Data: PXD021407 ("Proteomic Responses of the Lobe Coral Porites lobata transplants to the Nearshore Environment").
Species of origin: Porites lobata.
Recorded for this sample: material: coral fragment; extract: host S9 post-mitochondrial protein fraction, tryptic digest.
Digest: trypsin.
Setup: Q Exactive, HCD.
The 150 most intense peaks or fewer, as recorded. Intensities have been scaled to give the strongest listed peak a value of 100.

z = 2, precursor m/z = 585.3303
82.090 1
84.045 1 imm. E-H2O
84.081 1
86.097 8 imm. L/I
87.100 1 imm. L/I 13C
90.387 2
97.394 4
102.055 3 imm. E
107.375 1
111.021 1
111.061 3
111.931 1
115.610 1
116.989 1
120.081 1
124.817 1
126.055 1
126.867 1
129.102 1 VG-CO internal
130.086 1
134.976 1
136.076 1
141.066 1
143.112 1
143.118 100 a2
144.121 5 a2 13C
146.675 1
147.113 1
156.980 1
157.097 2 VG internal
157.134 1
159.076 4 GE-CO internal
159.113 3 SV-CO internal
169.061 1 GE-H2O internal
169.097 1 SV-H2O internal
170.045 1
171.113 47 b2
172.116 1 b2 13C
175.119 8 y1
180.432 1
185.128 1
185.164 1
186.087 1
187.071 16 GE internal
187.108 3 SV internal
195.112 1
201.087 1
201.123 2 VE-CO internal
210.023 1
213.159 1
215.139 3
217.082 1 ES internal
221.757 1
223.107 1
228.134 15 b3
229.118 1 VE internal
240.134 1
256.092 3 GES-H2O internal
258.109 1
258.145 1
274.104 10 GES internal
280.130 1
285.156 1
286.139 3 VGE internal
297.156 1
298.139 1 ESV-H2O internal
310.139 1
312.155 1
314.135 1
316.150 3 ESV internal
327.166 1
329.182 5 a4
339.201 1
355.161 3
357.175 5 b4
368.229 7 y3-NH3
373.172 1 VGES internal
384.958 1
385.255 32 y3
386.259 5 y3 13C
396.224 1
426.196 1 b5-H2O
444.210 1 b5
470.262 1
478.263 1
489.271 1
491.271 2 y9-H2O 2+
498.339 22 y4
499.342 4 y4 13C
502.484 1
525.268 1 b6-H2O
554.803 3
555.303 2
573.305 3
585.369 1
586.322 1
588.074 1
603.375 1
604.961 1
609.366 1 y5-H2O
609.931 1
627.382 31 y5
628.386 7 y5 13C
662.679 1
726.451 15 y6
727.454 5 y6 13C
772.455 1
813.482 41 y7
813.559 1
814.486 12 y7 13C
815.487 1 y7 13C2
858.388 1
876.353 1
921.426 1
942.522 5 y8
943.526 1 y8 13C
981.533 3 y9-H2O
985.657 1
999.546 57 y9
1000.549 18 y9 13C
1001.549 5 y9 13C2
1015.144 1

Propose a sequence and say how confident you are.
AVGESVEIPLR (firm, 99%)

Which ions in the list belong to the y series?
y1, y3, y4, y5, y6, y7, y8 and y9.